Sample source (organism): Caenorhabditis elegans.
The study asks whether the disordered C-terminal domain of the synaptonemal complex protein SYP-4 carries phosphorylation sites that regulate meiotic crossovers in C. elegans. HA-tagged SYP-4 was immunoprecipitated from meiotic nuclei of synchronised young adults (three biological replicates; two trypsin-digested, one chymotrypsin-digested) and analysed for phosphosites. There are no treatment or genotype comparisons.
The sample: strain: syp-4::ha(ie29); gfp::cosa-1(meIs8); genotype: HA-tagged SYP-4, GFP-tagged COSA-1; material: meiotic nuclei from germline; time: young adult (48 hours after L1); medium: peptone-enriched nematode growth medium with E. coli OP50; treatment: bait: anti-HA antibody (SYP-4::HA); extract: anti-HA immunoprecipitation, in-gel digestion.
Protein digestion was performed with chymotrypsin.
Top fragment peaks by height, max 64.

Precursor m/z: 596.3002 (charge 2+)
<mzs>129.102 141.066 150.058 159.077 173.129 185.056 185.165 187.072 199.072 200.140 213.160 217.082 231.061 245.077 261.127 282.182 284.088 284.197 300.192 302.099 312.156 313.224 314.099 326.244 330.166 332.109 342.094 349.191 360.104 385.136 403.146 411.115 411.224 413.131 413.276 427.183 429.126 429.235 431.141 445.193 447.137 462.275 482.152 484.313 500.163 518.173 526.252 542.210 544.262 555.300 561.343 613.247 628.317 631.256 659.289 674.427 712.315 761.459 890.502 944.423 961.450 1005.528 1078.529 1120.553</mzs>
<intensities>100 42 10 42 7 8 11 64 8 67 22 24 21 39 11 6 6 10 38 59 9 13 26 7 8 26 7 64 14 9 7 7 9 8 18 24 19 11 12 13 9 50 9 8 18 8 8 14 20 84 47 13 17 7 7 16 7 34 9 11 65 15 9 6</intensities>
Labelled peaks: y1 +M = 150.058, y3 +AK = 349.191, y4 +I = 462.275, y5 +V = 561.343, y6 +I = 674.427, y7 +S = 761.459, y8 +E = 890.502, y9 +D = 1005.528, y10 +D = 1120.553, b2 +AD = 187.072, b3 +D = 302.099, b4 +E = 431.141, b5 +S = 518.173, b6 +I = 631.256, y2-NH3 = 261.127, b3-H2O = 284.088, b4-H2O = 413.131, b5-H2O = 500.163, b6-H2O = 613.247, b7-H2O = 712.315, a2 = 159.077, a4 = 403.146, internal SIV-H2O = 282.182, internal VIA = 284.197, internal SIV = 300.192, internal ESI-H2O = 312.156, internal IAK = 313.224, internal DES-H2O = 314.099, internal IVI = 326.244, internal ESI = 330.166, internal DES = 332.109, internal DDE-H2O = 342.094, internal DDE = 360.104, internal SIVI = 413.276, internal ESIV = 429.235, internal DESI = 445.193, internal DDES = 447.137
What it could be:
  ADDESIVIAKM (prob. 0.99)
PTMs: none; Chemical formula: C50H86N12O19S; Mass error: +0.5 ppm; Bond coverage: 9 of 10; Source protein: Protein disulfide-isomerase 2 (pdi-2, Q17770); Protein positions: 411-421; Taxon: Caenorhabditis elegans; Measured neutral mass: 1190.586 Da